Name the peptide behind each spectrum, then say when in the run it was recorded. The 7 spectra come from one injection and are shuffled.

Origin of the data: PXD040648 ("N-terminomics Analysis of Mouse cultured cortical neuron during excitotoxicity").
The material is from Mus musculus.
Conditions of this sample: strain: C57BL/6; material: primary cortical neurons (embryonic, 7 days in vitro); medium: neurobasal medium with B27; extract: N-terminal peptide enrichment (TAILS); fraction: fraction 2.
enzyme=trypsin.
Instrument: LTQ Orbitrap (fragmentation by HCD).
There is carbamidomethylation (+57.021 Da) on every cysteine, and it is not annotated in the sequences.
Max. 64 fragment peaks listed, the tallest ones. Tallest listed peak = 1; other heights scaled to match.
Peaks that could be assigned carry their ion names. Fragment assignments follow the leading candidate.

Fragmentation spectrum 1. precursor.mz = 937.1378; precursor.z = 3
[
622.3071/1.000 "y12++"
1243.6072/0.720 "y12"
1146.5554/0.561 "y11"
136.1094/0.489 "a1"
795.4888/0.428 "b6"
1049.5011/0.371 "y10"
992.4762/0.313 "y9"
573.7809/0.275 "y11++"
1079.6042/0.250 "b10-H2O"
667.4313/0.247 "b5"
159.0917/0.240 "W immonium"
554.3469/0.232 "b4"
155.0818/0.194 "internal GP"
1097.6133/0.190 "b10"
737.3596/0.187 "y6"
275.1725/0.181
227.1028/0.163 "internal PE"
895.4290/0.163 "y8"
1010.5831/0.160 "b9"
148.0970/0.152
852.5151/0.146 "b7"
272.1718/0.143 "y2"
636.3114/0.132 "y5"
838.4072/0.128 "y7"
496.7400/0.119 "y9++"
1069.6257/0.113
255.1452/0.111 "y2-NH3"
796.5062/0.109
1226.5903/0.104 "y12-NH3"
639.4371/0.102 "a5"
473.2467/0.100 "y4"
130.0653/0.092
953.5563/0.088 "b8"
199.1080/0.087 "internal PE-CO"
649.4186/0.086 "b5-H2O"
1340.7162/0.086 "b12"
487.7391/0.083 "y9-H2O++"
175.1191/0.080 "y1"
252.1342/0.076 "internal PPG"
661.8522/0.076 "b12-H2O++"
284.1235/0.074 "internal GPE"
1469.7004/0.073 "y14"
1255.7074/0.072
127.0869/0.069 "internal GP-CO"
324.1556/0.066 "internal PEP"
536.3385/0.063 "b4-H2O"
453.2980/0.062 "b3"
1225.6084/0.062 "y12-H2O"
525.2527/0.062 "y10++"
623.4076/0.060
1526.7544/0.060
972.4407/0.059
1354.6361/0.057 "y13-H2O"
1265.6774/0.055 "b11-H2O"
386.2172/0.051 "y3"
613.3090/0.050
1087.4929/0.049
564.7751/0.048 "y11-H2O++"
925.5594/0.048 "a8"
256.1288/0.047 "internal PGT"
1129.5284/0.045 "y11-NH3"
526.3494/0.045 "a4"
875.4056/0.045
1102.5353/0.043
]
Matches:
  [Dimethyl:2H(4)]-MK[Dimethyl:2H(4)]ETIQGTGSWGPEPPGPGTTYSNPR (0.90)
Eluted at 69.8 min

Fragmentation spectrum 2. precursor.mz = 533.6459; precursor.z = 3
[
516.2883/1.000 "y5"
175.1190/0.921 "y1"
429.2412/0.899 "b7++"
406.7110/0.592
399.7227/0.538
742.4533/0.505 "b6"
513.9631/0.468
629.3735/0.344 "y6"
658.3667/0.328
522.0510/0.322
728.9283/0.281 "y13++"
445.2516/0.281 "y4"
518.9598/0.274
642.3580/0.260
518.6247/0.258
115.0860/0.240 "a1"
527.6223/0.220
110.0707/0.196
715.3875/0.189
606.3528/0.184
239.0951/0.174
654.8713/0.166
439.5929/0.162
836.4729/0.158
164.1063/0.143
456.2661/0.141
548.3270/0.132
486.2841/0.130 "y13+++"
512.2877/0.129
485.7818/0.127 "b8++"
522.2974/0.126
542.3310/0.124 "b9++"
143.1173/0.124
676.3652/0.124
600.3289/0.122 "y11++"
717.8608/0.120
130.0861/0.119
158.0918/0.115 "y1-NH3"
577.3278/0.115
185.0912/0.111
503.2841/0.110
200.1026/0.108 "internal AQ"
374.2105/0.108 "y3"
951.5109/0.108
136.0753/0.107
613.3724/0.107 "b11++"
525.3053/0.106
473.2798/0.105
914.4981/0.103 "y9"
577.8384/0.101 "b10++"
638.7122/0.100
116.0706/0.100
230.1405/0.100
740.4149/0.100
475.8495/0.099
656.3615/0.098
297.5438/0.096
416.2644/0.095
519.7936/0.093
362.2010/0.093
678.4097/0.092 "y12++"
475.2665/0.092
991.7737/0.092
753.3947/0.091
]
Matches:
  [Dimethyl]-NTK[Dimethyl]K[Dimethyl]EGDLLAAQAR (0.90)
Eluted at 32.0 min

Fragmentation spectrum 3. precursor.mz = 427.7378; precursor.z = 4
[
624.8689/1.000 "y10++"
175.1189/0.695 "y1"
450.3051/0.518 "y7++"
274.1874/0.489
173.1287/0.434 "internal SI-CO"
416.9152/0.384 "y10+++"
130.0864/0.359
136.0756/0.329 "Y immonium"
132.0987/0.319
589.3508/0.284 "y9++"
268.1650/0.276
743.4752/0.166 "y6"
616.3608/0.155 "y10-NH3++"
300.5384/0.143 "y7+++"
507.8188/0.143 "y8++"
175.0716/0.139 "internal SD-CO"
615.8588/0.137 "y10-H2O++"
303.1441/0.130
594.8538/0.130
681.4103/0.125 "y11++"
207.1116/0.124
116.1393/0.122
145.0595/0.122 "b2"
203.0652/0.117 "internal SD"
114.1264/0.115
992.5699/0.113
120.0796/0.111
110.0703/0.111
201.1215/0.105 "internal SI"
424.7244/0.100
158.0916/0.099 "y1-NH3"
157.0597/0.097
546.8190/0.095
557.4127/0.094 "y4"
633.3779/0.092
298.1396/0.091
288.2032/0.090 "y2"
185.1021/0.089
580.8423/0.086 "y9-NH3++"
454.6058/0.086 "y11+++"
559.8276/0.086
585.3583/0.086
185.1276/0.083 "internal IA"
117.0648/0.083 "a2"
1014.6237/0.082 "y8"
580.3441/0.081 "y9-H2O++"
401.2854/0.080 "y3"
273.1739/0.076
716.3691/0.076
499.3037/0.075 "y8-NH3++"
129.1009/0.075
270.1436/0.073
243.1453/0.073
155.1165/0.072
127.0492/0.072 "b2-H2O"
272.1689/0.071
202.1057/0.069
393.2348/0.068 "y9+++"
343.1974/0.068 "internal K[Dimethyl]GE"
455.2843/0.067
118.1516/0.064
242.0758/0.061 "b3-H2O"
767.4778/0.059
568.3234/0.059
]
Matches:
  GSDSIAYDK[Dimethyl]GEK[Dimethyl]LLR (0.90)
Eluted at 47.5 min

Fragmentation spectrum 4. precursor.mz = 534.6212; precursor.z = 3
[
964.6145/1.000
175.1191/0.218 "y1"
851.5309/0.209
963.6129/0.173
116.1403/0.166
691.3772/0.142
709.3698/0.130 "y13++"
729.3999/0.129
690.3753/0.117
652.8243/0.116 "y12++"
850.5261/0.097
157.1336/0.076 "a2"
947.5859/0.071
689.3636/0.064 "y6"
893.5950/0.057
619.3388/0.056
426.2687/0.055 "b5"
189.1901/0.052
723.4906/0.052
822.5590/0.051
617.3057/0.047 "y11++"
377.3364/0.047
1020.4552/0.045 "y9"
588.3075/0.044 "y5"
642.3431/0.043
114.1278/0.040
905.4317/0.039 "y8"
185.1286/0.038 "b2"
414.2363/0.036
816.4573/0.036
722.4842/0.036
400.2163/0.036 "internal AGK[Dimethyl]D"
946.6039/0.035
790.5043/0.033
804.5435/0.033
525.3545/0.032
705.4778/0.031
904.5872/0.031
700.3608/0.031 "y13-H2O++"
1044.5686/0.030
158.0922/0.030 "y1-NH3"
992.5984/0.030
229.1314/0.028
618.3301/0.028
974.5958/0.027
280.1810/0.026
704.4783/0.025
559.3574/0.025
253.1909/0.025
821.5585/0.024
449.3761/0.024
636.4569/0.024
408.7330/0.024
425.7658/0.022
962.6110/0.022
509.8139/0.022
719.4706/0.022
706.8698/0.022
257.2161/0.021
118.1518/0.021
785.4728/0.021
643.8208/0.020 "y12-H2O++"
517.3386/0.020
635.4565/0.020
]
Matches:
  ALLAGK[Dimethyl]DSETGENIR (0.90)
Eluted at 41.2 min

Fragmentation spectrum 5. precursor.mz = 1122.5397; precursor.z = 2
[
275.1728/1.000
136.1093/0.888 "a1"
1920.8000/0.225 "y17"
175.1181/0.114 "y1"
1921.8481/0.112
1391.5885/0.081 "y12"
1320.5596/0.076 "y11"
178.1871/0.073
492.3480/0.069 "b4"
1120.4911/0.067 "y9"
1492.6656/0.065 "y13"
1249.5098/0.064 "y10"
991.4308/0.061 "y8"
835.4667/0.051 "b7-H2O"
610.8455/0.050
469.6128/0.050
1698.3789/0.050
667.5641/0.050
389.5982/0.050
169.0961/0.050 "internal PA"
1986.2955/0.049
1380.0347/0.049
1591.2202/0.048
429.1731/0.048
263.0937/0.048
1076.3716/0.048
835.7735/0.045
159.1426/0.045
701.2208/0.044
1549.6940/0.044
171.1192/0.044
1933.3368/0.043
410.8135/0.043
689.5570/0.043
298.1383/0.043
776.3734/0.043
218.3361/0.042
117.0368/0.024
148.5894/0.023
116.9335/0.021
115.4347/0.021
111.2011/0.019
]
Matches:
  [Dimethyl:2H(4)]-MK[Dimethyl:2H(4)]PAMETAAEENTEQSQER (0.90)
Eluted at 38.8 min

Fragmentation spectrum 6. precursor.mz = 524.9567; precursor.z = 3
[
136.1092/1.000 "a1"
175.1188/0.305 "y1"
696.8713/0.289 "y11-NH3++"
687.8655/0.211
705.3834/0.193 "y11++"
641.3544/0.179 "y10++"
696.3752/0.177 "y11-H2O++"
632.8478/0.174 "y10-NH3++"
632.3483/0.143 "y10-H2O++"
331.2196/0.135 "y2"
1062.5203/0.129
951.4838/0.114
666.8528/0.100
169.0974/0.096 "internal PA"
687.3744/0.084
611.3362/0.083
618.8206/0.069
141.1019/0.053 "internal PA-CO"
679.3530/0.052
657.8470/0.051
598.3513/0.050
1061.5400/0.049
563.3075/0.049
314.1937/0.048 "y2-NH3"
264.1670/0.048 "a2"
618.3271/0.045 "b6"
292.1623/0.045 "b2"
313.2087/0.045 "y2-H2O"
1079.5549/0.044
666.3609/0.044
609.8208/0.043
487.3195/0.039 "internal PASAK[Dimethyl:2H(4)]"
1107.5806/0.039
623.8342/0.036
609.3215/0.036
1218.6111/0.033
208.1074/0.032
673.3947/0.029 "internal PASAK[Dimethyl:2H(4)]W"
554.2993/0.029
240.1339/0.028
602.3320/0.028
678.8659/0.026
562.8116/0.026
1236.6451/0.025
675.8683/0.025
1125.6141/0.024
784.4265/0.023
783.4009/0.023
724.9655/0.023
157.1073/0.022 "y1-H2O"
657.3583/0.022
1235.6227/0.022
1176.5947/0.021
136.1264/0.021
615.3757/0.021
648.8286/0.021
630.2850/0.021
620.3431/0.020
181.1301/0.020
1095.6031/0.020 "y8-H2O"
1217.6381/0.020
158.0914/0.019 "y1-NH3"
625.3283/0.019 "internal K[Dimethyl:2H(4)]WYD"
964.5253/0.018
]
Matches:
  [Dimethyl:2H(4)]-MQPASAK[Dimethyl:2H(4)]WYDRR (0.90)
Eluted at 35.8 min

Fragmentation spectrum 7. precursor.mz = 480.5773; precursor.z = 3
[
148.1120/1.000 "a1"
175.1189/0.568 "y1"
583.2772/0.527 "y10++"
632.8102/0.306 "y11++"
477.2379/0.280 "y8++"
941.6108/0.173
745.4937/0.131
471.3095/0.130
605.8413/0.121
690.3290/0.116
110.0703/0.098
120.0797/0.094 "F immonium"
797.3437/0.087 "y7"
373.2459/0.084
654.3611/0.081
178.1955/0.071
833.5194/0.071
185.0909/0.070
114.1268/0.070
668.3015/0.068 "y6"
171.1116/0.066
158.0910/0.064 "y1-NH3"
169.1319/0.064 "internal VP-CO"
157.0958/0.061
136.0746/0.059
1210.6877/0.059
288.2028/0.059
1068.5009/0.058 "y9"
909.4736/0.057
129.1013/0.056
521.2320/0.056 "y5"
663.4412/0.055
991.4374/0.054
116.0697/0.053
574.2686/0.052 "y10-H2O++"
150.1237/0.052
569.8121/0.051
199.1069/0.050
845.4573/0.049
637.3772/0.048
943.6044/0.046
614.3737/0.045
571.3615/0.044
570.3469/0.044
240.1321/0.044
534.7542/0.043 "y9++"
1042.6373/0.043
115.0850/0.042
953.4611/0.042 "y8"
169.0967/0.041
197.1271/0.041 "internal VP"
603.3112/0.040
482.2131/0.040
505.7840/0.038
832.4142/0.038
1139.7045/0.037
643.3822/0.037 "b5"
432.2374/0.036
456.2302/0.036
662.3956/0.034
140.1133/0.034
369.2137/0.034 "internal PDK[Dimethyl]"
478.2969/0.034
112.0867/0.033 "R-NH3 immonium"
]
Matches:
  [Dimethyl]-FVPDK[Dimethyl]EFSGSDR (0.90)
Eluted at 45.2 min